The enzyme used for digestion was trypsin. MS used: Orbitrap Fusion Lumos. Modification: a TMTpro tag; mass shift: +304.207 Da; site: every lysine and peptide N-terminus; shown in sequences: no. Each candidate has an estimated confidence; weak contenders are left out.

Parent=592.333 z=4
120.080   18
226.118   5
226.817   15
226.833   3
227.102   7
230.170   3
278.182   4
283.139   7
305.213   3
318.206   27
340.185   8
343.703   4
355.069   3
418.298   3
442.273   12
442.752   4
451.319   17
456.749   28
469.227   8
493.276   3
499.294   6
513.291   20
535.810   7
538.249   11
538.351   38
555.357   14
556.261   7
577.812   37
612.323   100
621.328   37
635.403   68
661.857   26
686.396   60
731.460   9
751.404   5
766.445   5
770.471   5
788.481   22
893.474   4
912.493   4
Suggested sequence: HLMPELESVFLMPSK
Confidence: 99%
Could also be: none
Elemental formula: C96[13C]14H178N20[15N]4O28S2
Theoretical neutral mass: 2365.3035 Da
Intensity explained: 83%
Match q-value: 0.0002
Residues whose order the peaks leave open: P4-E5, V9-L11
Annotation: y1 = 451.319, y2 = 538.351, y3 = 635.403, y3²⁺ = 318.206, y4 = 766.445, b1 = 442.273, b2 = 555.357, b2²⁺ = 278.182, b3 = 686.396, b3²⁺ = 343.703, b5 = 912.493, b5²⁺ = 456.749, b6²⁺ = 513.291, b7²⁺ = 577.812, b8²⁺ = 621.328, b8-H2O²⁺ = 612.323, b9-H2O²⁺ = 661.857, PE internal = 227.102, PEL internal = 340.185, PELE internal = 469.227, PELES internal = 556.261, Imm-F = 120.080, intact tag = 305.213